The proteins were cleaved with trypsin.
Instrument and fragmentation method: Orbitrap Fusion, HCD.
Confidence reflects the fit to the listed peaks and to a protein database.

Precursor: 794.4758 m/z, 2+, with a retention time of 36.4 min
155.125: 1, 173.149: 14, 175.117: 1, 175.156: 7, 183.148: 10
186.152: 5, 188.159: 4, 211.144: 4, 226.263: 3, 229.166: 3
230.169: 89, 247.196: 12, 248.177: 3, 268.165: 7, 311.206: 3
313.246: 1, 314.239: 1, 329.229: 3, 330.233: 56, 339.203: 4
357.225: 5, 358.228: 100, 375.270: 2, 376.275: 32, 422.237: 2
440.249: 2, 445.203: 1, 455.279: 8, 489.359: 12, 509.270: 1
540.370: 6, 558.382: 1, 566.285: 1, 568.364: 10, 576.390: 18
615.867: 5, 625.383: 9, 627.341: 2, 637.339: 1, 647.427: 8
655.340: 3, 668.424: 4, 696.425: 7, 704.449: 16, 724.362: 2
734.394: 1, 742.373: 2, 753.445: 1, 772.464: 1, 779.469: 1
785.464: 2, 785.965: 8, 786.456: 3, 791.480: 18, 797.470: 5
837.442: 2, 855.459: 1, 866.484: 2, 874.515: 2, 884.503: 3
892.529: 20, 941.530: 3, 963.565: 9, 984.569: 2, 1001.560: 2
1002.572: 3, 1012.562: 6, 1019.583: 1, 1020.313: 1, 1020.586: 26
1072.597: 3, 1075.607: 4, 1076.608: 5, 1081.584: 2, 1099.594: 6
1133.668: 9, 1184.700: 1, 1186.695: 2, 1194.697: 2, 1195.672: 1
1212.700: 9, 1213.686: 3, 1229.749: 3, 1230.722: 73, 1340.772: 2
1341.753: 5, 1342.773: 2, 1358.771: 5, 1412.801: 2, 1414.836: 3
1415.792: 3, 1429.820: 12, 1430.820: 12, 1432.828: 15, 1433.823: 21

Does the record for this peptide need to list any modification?
Yes. What should be reported: a TMT 6/10/11-plex tag on the N-terminus and a TMT 6/10/11-plex tag on K12.

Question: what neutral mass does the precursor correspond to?
1586.937 Da; that is (m/z − 1.00728) times 2.

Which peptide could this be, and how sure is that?
(+229.16)-QPLGATSGASLK(+229.16)
Est. probability: 0.99
Other possibilities: none

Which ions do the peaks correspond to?
183.148 int(PL-CO) | 211.144 int(PL) | 230.169 tag ion | 268.165 int(PLG) | 330.233 a1 | 339.203 int(PLGA) | 358.228 b1 | 376.275 y1 | 440.249 int(PLGAT) | 455.279 b2 | 489.359 y2 | 540.370 a3 | 558.382 y3-H2O | 568.364 b3 | 576.390 y3 | 615.867 y11++ | 625.383 b4 | 647.427 y4 | 668.424 a5 | 696.425 b5 | 704.449 y5 | 785.464 precursor-H2O++ | 785.965 precursor-NH3++ | 791.480 y6 | 797.470 b6 | 866.484 b7-H2O | 874.515 y7-H2O | 884.503 b7 | 892.529 y7 | 941.530 b8 | 963.565 y8 | 984.569 a9 | 1002.572 y9-H2O | 1012.562 b9 | 1020.586 y9 | 1081.584 b10-H2O | 1099.594 b10 | 1133.668 y10 | 1213.686 y11-NH3 | 1230.722 y11

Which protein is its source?
Nuclear receptor coactivator 5 (NCOA5, Q9HCD5), residues 389 to 400.